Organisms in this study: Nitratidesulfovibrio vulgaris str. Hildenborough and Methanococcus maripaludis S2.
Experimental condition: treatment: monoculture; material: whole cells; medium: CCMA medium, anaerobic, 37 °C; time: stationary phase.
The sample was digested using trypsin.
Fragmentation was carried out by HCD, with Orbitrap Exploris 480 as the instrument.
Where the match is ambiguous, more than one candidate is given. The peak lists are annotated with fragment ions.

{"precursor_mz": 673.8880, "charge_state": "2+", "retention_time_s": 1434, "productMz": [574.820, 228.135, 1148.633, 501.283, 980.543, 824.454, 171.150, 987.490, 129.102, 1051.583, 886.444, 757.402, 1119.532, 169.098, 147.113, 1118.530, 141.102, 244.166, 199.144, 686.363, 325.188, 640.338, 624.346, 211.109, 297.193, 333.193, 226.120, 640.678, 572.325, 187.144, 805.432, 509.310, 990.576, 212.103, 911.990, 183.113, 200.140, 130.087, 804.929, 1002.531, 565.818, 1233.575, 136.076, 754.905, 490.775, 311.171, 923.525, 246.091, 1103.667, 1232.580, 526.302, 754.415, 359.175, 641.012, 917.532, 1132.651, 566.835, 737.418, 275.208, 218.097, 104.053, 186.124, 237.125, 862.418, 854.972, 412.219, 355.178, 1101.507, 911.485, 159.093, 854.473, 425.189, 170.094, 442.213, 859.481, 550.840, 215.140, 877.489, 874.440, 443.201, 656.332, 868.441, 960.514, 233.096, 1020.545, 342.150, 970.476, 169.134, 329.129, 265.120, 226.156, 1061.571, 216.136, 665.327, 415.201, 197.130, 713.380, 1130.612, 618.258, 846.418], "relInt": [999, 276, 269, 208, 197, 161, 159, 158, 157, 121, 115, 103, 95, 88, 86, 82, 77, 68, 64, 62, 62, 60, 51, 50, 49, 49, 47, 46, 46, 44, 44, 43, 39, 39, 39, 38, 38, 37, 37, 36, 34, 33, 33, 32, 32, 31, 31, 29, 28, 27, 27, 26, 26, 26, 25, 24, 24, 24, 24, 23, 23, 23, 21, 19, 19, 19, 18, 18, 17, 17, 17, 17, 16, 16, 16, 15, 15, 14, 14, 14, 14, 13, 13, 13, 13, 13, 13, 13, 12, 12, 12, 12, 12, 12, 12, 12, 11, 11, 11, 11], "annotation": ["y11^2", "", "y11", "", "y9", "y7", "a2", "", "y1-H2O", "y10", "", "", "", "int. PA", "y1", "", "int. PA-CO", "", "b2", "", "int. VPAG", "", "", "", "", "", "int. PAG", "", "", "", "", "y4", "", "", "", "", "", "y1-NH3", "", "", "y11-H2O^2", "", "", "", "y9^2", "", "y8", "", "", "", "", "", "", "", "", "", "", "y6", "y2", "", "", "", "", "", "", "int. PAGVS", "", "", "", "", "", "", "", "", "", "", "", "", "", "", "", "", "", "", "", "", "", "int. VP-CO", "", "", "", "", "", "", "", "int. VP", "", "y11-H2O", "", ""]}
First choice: VVPAGVSLDSFKK (very high)
Mods: none
Calculated monoisotopic mass: 1345.7606 Da
Precursor error: +0.7 ppm
Share of listed intensity explained: 49%
Backbone bonds with an ion: 9 of 12
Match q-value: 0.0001
Taxon: Methanococcus maripaludis
Measured neutral mass: 1345.761 Da
Likely interfering peptide: INMTEANAPAWK [z=2] - 228.135 is b2, 333.193 is y2, 359.175 is b3, 501.283 is y4, 686.363 is y6, 757.402 is y7, 886.444 is y8, 987.490 is y9, 1118.530 is y10, 1232.580 is y11